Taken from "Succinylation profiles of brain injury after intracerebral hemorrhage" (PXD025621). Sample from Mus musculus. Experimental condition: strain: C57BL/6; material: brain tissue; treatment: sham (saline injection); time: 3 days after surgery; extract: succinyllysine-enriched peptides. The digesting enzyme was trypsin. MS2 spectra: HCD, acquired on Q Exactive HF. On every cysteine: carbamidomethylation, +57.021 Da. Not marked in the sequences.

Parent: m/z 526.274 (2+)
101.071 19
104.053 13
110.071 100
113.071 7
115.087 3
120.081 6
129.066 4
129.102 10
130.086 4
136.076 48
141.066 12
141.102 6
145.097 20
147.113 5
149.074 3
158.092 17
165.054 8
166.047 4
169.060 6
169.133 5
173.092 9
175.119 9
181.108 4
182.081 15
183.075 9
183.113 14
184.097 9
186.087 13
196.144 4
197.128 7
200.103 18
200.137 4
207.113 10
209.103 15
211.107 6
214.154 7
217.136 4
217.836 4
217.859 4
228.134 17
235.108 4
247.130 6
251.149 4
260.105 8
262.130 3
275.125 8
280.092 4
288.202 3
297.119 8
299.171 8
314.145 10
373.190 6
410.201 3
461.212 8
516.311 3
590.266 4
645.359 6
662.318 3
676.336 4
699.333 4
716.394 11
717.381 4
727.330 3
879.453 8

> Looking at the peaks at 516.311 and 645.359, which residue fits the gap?
The interval measures 129.048 and matches glutamate (E), residue mass 129.043.

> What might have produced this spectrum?
#1 TAYAEK[Succinyl]LR [0.99]

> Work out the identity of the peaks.
136.076 immonium Y, 145.097 a2, 158.092 y1-NH3, 716.394 y5, 175.119 y1, 173.092 b2, 879.453 y6, 645.359 y4, 288.202 y2, 516.311 y3

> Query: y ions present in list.
y1, y2, y3, y4, y5 and y6.

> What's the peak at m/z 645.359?
m/z 645.359 is identified as y4, representing the last 4 residues (EKLR), charge 1+.

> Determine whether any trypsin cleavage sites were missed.
It has none.